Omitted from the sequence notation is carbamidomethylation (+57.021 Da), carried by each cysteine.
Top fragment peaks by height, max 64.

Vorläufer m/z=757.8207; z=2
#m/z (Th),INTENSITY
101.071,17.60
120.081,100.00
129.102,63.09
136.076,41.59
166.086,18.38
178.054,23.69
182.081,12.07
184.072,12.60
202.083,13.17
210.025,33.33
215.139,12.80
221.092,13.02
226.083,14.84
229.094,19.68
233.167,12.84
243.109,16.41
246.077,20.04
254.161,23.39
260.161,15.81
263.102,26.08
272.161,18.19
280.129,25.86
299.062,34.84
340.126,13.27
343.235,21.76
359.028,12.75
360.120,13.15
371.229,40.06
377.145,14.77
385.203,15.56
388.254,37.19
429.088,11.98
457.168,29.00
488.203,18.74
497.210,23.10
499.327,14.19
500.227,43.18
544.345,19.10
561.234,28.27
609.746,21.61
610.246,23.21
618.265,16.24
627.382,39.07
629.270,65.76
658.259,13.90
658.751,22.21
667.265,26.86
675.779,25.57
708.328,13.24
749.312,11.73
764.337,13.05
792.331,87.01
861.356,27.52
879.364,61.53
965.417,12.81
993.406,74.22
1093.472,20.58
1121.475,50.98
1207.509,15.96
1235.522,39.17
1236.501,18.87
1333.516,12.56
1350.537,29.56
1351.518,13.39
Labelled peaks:
mz,ion
166.086,y1
280.129,y2
254.161,b2
385.203,b3
500.227,b4
629.270,b5
792.331,b6
879.364,b7
993.406,b8
497.210,b8++
1121.475,b9
561.234,b9++
1235.522,b10
618.265,b10++
263.102,y2-NH3
377.145,y3-NH3
861.356,b7-H2O
488.203,b8-H2O++
609.746,b10-NH3++
764.337,a6
965.417,a8
1093.472,a9
1207.509,a10
749.312,prec-NH3++
184.072,int(SN-H2O)
202.083,int(SN)
229.094,int(NN)
243.109,int(NQ)
101.071,immonium Q
120.081,immonium F
136.076,immonium Y
610.246,b10-NH3++ isotope
Top hit: RPMDEYSNQNNF - 99%
Mods: none
Matched intensity: 59%
Backbone bonds with an ion: 10 of 11
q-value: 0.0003
Source protein: Major prion protein (PRNP, P04156)
Location: 164-175
Species: Homo sapiens
Precursor neutral mass: 1513.627 Da
Residues the ladder does not order: R1-P2

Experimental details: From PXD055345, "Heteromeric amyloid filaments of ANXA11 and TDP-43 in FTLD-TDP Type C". The origin of the sample is Homo sapiens. Digested with chymotrypsin. Which instrument and fragmentation? Q Exactive Plus and HCD.